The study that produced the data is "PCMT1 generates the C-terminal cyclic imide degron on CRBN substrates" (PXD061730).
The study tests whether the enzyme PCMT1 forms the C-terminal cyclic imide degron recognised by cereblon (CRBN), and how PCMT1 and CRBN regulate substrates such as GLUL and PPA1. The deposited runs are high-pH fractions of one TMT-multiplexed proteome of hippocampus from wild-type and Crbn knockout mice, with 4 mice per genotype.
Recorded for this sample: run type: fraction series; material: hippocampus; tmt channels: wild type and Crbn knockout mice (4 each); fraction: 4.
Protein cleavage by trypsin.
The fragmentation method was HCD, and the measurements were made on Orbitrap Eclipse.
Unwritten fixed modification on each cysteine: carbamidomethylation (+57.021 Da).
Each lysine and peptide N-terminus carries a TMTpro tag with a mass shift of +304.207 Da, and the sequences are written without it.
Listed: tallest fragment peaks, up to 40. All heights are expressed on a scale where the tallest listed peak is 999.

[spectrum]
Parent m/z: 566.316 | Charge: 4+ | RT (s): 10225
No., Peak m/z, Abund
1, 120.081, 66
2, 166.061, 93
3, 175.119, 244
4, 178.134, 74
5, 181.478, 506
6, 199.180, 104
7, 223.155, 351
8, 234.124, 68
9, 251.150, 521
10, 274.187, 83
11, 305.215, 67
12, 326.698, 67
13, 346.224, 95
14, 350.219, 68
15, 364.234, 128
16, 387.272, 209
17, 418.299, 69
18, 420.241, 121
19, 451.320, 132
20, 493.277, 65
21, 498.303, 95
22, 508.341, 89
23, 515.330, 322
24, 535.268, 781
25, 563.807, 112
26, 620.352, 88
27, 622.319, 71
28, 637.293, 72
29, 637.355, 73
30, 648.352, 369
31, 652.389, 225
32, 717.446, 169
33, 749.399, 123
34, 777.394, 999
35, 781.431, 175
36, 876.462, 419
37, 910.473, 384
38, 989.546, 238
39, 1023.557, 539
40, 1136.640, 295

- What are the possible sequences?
  DDLEVIHLIEEHQLVR
Assignment confidence: confident, 99%

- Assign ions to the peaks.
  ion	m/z
y1	175.119
y2	274.187
y3	387.272
y4	515.330
y5	652.389
y5^2+	326.698
y6	781.431
y7	910.473
y8	1023.557
y9	1136.640
y10^2+	637.355
b1	420.241
b2	535.268
b3	648.352
b4	777.394
b5	876.462
b6	989.546
b7^2+	563.807
b8^2+	620.352
y4-NH3	498.303
a4	749.399
internal-IH-CO	223.155
internal-IH	251.150
internal-VIH	350.219
internal-IHL	364.234
internal-HLIE	493.277
tag ion	305.215

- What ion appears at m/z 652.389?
  The peak at m/z 652.389 is assigned to y5, which represents the last 5 residues (HQLVR), charge 1+.

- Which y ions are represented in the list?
  y1, y2, y3, y4, y5, y6, y7, y8, y9 and y10.

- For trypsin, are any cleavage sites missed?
  None were missed.